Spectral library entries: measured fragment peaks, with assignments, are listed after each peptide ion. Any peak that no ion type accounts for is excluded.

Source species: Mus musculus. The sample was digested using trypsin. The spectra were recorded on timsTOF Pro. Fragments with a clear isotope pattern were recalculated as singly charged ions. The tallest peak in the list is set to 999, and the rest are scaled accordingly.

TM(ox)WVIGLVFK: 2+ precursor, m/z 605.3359
MZ = 249.089 h = 151 annotation = b2
MZ = 294.180 h = 142 annotation = y2
MZ = 383.265 h = 142 annotation = internal VIGL
MZ = 393.246 h = 254 annotation = y3
MZ = 435.168 h = 214 annotation = b3
MZ = 534.239 h = 177 annotation = b4
MZ = 563.357 h = 235 annotation = y5
MZ = 676.438 h = 668 annotation = y6
MZ = 775.507 h = 520 annotation = y7
MZ = 961.582 h = 999 annotation = y8
Assignment confidence: 0.99